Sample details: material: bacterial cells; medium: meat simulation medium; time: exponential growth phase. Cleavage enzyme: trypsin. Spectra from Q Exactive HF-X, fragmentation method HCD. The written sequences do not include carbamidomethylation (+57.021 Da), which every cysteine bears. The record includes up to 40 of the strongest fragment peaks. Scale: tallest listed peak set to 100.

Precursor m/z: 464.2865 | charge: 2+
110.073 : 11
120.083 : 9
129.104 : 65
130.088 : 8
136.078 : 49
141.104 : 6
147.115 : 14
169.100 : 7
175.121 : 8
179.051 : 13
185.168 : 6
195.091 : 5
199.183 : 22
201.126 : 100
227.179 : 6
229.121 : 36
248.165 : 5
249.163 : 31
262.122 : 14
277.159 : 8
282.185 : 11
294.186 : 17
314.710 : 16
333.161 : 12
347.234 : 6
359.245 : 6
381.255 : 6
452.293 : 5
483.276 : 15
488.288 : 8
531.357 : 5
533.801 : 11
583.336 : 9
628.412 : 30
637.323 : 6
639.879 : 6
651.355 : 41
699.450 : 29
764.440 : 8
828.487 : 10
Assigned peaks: 147.115: y(1) | 248.165: y(2) | 347.234: y(3) | 531.357: y(5) | 628.412: y(6) | 314.710: y(6)++ | 699.450: y(7) | 229.121: b(2) | 129.104: y(1)-H2O | 130.088: y(1)-NH3 | 201.126: a(2) | 282.185: internal IAP | 381.255: internal PALV
Top candidate: DIAPALVTK
Match probability: 0.98
Other possibilities: nothing close
PTMs: none | Chemical formula: C42H74N10O13 | Precursor mass error: +15.9 ppm | Intensity explained: 49% | Protein match: Large ribosomal subunit protein uL5 (rplE, A0A1D2KUG4) | Species: Brochothrix thermosphacta | Precursor neutral mass: 926.558 Da